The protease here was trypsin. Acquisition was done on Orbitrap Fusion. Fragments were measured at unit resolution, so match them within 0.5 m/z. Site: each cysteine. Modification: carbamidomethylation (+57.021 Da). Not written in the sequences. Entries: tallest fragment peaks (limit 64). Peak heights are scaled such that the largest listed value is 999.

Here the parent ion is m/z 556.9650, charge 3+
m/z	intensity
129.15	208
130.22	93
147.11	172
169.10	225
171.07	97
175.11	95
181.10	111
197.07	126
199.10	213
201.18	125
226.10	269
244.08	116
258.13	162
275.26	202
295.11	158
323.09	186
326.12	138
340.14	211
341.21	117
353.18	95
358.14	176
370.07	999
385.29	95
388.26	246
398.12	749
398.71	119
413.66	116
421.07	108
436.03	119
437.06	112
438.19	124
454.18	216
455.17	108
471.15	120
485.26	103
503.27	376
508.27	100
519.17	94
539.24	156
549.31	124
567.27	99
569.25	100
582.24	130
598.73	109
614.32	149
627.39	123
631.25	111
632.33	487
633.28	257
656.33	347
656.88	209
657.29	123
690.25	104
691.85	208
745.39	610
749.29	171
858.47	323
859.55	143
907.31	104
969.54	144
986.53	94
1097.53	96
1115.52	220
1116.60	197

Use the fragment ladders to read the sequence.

Precursor neutral mass is 1667.873 Da (m/z 556.9650, charge state 3+).

Take water plus a proton (19.018) as the start and read the y series from the C-terminus:
y1 147.11: +128.09 = K/Q
y2 275.26: +128.15 = K/Q
y3 388.26: +113.00 = L/I
y4 503.27: +115.01 = D
y5 632.33: +129.06 = E
y6 745.39: +113.06 = L/I
y7 858.47: +113.08 = L/I
y8 986.53: +128.06 = K/Q
y9 1115.52: +128.99 = E
Last y ion to MH+: 553.36 = unidentified residues

b ions read from the N-terminal end; the starting point is a proton (1.007):
b2 244.08: +243.07 = a gap that may be D + K/Q, or E + N, or G + W, or R + S (this step gives no order)
b3 358.14: +114.06 = N

From b 358.14, y 1115.52 and the neutral mass: 196.23 = a gap that may be P + V (this step gives no order)

The steps fix [243.07]N[196.23]E(K/Q)LLEDL(K/Q)(K/Q), where a mass stands for residues that they leave open. Leu and Ile weigh the same, so both are written L.

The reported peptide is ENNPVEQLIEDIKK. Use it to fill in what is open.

243.07: EN, 243.086 by calculation
196.23: PV, 196.121 by calculation
The peptide's calculated mass is 1667.873 Da.

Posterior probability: 99%
Peak assignments: y6 (745.39); y5 (632.33); y4 (503.27); y11++ (656.33); y7 (858.47); b2-H2O (226.10); y5 isotope (633.28); y3 (388.26); y9 (1115.52); b3-H2O (340.14); y2 (275.26); y9 isotope (1116.60); b3 (358.14); y1 (147.11); y2-NH3 (258.13); y5-H2O (614.32); y8-NH3 (969.54); y7 isotope (859.55); y11+++ or b4-NH3 (438.19); b2 (244.08); y8 (986.53); b9++ (519.17)